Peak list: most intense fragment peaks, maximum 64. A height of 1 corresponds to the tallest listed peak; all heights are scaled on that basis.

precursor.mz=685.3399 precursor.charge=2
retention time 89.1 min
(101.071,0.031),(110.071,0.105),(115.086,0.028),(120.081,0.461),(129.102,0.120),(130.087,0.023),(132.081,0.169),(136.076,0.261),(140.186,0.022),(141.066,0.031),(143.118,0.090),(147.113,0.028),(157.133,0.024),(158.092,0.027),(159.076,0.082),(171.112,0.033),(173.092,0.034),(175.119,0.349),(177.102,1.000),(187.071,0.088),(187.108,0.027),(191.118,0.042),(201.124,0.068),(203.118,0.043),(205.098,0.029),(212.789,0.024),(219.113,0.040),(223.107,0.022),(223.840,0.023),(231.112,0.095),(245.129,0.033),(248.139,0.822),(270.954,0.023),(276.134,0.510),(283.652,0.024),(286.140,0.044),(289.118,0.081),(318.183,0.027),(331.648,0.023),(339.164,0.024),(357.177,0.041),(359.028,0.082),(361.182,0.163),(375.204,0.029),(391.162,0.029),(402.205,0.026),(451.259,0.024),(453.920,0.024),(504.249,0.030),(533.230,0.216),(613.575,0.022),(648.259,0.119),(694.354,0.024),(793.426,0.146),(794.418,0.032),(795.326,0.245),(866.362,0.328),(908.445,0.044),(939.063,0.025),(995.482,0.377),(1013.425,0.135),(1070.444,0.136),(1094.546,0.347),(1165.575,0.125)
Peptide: (cam)-FAVSDVNELYR
Match probability: 0.80
Measured neutral mass: 1368.665 Da
Peak assignments:
m/z 175.119: y1 +R
m/z 451.259: y3 +LY
m/z 694.354: y5 +NE
m/z 793.426: y6 +V
m/z 908.445: y7 +D
m/z 995.482: y8 +S
m/z 1094.546: y9 +V
m/z 1165.575: y10 +A
m/z 205.098: b1 +(cam)-F
m/z 276.134: b2 +A
m/z 375.204: b3 +V
m/z 158.092: y1-17
m/z 339.164: y5-17(2+)
m/z 177.102: a1
m/z 248.139: a2
m/z 143.118: int. AV-28
m/z 171.112: int. AV
m/z 187.108: int. VS
m/z 357.177: int. NEL
m/z 120.081: F immonium
m/z 136.076: Y immonium

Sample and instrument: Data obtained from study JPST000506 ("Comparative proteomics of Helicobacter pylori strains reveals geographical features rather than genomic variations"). Sample conditions: organism: Helicobacter pylori. The peptides result from digestion with trypsin.